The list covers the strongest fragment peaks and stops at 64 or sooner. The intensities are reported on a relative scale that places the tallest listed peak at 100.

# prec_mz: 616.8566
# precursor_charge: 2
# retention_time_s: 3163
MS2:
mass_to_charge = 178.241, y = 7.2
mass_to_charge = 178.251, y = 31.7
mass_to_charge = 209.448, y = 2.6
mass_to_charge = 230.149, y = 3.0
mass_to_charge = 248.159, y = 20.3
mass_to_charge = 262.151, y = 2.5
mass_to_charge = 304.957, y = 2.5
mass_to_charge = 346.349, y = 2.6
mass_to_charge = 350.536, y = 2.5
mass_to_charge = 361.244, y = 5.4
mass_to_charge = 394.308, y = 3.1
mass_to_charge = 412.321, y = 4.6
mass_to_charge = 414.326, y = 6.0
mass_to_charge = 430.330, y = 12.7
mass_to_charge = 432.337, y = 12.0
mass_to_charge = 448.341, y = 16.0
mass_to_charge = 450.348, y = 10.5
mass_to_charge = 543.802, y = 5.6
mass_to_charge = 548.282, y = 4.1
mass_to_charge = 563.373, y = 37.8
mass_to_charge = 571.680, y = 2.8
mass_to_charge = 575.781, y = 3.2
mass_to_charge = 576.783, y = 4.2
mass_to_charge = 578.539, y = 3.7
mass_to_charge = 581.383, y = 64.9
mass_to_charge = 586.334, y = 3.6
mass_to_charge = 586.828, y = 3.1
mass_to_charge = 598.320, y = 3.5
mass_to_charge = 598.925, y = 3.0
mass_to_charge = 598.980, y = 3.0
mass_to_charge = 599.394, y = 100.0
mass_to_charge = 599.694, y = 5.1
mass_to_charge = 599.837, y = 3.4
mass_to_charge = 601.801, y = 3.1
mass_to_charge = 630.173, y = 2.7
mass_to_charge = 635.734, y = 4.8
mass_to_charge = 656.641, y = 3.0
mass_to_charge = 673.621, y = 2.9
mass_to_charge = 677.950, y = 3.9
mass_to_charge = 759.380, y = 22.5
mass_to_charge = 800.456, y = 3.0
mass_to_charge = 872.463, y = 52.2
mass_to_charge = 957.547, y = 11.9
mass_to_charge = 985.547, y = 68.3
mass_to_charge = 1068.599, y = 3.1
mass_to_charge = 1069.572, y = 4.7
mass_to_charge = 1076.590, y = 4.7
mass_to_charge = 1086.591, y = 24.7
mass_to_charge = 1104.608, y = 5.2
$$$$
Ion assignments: b7+ = 985.547 | b6+ = 872.463 | b8+ = 1086.591 | b5+ = 759.380 | y2+ = 248.159 | a7+ = 957.547 | b8++ = 543.802 | y3+ = 361.244 | y8+ = 1076.590 | b8-NH3+ = 1069.572 | y6+ = 800.456 | y2-H2O+ = 230.149
Plausible peptides:
- RYIYYLITK (almost certain)
PTMs: none
Calculated monoisotopic mass: 1231.6965 Da
Mass error: +1.7 ppm
Bond coverage: 6 of 8
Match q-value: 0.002
Protein match: ADP-ribose glycohydrolase OARD1 (OARD1, Q9Y530)
Taxon: Homo sapiens
Neutral mass: 1231.699 Da
Stretches of unproven order: Y2-I3

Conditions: The sample is from Homo sapiens. Recorded for this sample: material: CD34-enriched hematopoietic progenitor cells from mobilized blood; clinical group: benign (no hematological malignancy); extract: HLA class I peptides (W6/32 immunoaffinity); method: nano-LC-MS/MS, Orbitrap Fusion Lumos, CID, positive. Peptides analyzed as is, no protease digest. Tandem mass spectra were obtained by CID.